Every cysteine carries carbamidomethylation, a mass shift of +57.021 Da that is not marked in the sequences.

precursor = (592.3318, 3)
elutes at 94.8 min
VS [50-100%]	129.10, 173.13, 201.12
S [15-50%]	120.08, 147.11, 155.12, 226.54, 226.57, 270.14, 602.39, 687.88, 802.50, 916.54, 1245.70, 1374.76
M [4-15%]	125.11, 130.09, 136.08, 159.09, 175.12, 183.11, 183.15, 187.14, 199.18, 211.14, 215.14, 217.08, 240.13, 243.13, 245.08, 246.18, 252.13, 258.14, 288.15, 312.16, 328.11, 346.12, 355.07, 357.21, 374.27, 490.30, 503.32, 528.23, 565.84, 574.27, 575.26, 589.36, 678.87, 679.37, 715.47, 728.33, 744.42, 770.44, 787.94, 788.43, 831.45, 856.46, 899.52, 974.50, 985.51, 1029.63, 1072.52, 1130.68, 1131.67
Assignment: LSSIEDTINSIVEKVK - secure
Theoretical neutral mass: 1773.9724 Da; Explained intensity: 73%; Bond coverage: 15 of 15; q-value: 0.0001; Protein: S-layer protein (Ferpe_0956, H9UC23); Taxon: Fervidobacterium pennivorans; Stretches of unproven order: none
Marked peaks: 129.10 [y1-H2O], 130.09 [y1-NH3], 147.11 [y1], 173.13 [a2], 183.11 [b2-H2O], 187.14 [internal TI-CO], 201.12 [b2], 215.14 [internal TI], 217.08 [internal DT], 240.13 [internal EK-H2O], 243.13 [internal IE], 245.08 [internal ED], 246.18 [y2], 258.14 [internal EK], 270.14 [b3-H2O], 288.15 [b3], 328.11 [internal EDT-H2O], 346.12 [internal EDT], 357.21 [internal VEK], 374.27 [y3], 503.32 [y4], 565.84 [y10++], 602.39 [y5], 678.87 [y12-H2O++], 679.37 [y12-NH3++], 687.88 [y12++], 715.47 [y6], 728.33 [b7-H2O], 744.42 [y13++], 787.94 [y14++], 802.50 [y7], 831.45 [y15++], 899.52 [y8-NH3], 916.54 [y8], 1029.63 [y9], 1130.68 [y10], 1245.70 [y11], 1374.76 [y12]

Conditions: The analysed material came from Fervidobacterium pennivorans DSM 9078. Conditions of this sample: strain: DSM 9078; genome: CP003260. The digesting enzyme was trypsin. MS/MS acquired on Orbitrap Exploris 480.